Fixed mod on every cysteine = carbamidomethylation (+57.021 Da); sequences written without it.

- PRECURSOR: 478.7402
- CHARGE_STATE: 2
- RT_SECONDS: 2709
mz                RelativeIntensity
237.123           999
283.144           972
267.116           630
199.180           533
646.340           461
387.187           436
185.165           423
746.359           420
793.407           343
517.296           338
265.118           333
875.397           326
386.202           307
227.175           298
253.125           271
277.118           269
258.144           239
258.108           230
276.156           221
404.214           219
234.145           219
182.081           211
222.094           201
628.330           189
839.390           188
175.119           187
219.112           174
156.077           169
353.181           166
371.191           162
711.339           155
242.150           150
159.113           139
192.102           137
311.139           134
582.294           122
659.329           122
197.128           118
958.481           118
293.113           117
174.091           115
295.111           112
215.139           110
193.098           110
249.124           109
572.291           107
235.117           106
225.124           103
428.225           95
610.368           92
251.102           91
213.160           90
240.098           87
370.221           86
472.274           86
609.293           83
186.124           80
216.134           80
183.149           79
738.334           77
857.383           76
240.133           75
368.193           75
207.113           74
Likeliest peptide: YFEIQEK
Est. probability: 98%
Not ruled out: none found
Molecular formula: C45H65N9O14
Monoisotopic mass: 955.4651 Da
Precursor mass error: +0.8 ppm
Matched intensity: 31%
Observed mass: 955.466 Da
Stretches of unproven order: E6-K7
Annotation:
  276.156 y2
  404.214 y3
  517.296 y4
  646.340 y5
  793.407 y6
  311.139 b2
  258.144 y2-H2O
  386.202 y3-H2O
  387.187 y3-NH3
  628.330 y5-H2O
  283.144 a2
  353.181 EIQ-H2O internal
  371.191 EIQ internal

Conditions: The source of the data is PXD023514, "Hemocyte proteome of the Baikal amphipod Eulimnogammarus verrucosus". The sample: organism: Eulimnogammarus verrucosus; material: hemocytes. Protein cleavage by trypsin. Analysis was carried out on Q Exactive.